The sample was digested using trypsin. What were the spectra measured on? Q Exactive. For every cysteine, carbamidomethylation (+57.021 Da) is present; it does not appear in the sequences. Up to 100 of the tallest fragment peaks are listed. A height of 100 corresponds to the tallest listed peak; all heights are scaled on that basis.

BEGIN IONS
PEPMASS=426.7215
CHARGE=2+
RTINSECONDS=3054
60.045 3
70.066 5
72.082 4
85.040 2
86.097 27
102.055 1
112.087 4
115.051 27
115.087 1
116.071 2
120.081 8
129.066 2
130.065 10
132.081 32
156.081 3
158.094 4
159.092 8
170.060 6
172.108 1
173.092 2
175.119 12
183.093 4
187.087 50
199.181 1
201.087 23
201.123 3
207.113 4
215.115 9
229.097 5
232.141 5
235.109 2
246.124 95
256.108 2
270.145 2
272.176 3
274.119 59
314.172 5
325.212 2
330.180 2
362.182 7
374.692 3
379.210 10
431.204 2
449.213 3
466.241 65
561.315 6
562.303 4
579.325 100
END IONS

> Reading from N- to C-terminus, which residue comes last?
Arginine, symbol R.

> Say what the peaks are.
y1 175.12, y2 232.14, y3 379.21, y4 466.24, y5 579.33, b2 274.12, y1-NH3 158.09, y2-NH3 215.12, y3-NH3 362.18, y4-NH3 449.21, y5-H2O 561.32, y5-NH3 562.30, y6-NH3^2+ 374.69, b2-H2O 256.11, a1 60.05, a2 246.12, int(LS) 201.12, int(SF-CO) 207.11, int(SF) 235.11, imm. L/I 86.10, imm. R-NH3 112.09, imm. F 120.08, imm. W 159.09

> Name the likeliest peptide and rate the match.
SWLSFGR (prob. 99%)

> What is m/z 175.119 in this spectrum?
m/z 175.119: y1, the last residue (R), charge 1+.

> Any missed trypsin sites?
Zero missed sites.

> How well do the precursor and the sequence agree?
From the calculated m/z, 426.7218, an error of -0.6 ppm follows.

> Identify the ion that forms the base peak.
The peak at m/z 579.325 is assigned to y5, which represents the last 5 residues (LSFGR), charge 1+.